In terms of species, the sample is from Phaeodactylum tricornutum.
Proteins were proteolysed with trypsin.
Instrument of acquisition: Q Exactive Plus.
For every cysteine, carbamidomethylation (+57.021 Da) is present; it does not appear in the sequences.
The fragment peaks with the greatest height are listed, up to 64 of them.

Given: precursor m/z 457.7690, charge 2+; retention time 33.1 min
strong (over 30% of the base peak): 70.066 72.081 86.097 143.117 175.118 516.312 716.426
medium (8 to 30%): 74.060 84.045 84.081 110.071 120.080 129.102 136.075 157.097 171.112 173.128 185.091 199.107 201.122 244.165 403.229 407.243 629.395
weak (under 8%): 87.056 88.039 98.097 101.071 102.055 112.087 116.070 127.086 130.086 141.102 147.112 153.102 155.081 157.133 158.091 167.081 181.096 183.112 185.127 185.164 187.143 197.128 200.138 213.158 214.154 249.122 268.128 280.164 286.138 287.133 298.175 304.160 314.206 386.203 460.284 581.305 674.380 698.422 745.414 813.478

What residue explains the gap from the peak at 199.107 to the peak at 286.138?
The step is 87.031; serine (S) has residue mass 87.032 and matches it.

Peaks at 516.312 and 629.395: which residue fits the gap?
It works out to 113.083, which fits leucine or isoleucine (L/I) (residue mass 113.084).

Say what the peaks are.
70.066 is imm(P), 72.081 is imm(V), 74.060 is a1, 84.045 is imm(E-H2O), 86.097 is imm(L/I), 102.055 is imm(E), 112.087 is imm(R-NH3), 157.097 is int(PS-CO), 158.091 is y1-NH3, 167.081 is int(PS-H2O), 171.112 is a2, 173.128 is int(SL-CO), 175.118 is y1, 181.096 is b2-H2O, 183.112 is int(SL-H2O), 185.091 is int(PS), 185.164 is int(LV-CO), 199.107 is b2, 201.122 is int(SL), 213.158 is int(LV), 268.128 is b3-H2O, 280.164 is int(PSL-H2O), 286.138 is b3, 287.133 is y2-NH3, 298.175 is int(PSL), 304.160 is y2, 314.206 is int(SLL), 386.203 is y3-NH3, 403.229 is y3, 407.243 is y7 2+, 516.312 is y4, 629.395 is y5, 698.422 is y6-H2O, 716.426 is y6, 813.478 is y7

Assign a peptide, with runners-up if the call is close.
TPSLLVER
P(correct): 99%
Not ruled out: none found